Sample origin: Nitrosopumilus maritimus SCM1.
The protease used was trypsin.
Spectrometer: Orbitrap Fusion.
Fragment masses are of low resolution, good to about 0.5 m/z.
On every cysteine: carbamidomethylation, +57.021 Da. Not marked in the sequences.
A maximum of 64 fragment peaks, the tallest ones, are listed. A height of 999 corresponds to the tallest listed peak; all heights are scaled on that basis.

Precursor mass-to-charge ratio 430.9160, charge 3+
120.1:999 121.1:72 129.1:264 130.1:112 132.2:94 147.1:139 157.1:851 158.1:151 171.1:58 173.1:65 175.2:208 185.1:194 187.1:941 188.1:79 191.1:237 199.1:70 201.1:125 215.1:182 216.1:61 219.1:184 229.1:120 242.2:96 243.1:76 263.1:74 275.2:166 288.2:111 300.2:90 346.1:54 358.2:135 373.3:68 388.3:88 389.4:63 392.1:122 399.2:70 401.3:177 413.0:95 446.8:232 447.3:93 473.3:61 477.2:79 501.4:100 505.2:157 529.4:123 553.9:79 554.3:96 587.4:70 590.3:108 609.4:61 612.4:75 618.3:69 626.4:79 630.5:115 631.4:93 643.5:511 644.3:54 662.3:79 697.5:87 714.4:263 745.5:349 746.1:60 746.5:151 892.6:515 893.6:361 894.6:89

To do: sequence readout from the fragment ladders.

The precursor ion (m/z 430.9160, charge 3+) has a neutral mass of 1289.726 Da.

y ladder as read from the C-terminus, with water plus a proton (19.018) as the base:
y1 147.1: +128.1 = K/Q
y2 275.2: +128.1 = K/Q
y3 388.3: +113.1 = L/I
y4 501.4: +113.1 = L/I
y5 630.5: +129.1 = E
y6 745.5: +115.0 = D
y7 892.6: +147.1 = F
From the final y ion to the whole peptide (MH+): 398.1 = an unread stretch

b ladder from the N-terminus, baseline proton = 1.007:
b2 185.1: +184.1 = possibly A + L/I, or P + S (order not shown)
b3 300.2: +115.1 = D
b4 399.2: +99.0 = V

Sequence with mass gaps: (184.1 Da)DVFDELL(K/Q)(K/Q). Mass does not tell L from I, so L stands for either.

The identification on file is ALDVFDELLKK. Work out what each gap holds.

The gap of 184.1 is AL, calculated 184.121.
Total: 1289.723 Da calculated, 1289.726 Da from the precursor.

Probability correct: 0.99
Identified fragments: [(147.1, "y1"), (275.2, "y2"), (388.3, "y3"), (501.4, "y4"), (630.5, "y5"), (745.5, "y6"), (373.3, "y6²⁺"), (892.6, "y7"), (446.8, "y7²⁺"), (553.9, "y9²⁺"), (185.1, "b2"), (300.2, "b3"), (399.2, "b4"), (129.1, "y1-H2O"), (612.4, "y5-H2O"), (157.1, "a2"), (120.1, "imm. F"), (893.6, "y7 M+1")]